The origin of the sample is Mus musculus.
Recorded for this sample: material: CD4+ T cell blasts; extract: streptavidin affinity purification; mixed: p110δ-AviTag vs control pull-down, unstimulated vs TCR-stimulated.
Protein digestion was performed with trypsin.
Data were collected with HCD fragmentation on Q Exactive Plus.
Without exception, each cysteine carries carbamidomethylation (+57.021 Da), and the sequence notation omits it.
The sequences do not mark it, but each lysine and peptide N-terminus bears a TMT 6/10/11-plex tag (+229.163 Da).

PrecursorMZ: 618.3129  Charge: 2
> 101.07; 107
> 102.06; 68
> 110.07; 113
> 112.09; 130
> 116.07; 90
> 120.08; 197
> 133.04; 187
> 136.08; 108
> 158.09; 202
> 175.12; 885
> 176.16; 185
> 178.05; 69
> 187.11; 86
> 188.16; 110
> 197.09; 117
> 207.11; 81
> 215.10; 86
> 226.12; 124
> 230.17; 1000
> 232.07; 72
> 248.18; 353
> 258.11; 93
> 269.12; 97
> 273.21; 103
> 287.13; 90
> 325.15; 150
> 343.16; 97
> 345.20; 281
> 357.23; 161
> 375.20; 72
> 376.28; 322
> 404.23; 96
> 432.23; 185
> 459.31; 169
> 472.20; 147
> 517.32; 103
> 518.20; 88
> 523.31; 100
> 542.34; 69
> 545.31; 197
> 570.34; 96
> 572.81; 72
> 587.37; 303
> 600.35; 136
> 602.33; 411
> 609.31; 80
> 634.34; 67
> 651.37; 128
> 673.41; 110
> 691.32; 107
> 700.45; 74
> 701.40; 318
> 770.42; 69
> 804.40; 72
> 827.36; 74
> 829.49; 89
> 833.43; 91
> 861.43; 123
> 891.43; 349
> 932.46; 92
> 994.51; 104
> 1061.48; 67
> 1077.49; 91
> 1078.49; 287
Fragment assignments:
| m/z | ion |
|---|---|
| 175.12 | y1+ |
| 375.20 | y3+ |
| 691.32 | y6+ |
| 804.40 | y7+ |
| 891.43 | y8+ |
| 345.20 | b1+ |
| 432.23 | b2+ |
| 545.31 | b3+ |
| 602.33 | b4+ |
| 701.40 | b5+ |
| 861.43 | b6+ |
| 932.46 | b7+ |
| 158.09 | y1-NH3+ |
| 287.13 | y2-NH3+ |
| 518.20 | y4-NH3+ |
| 404.23 | a2+ |
| 517.32 | a3+ |
| 673.41 | a5+ |
| 833.43 | a6+ |
| 609.31 | parent-H2O++ |
| 102.06 | immonium E |
| 112.09 | immonium R-NH3 |
| 133.04 | immonium C(cam) |
| 230.17 | tag ion |
Candidates, best first:
1. DSIGVCAER (high)
Mods: only the fixed ones
Theoretical neutral mass: 1234.6179 Da
Precursor error: -5.4 ppm
Bonds covered: 8 of 8
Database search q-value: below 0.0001
Protein's organism: Mus musculus
Precursor neutral mass: 1234.611 Da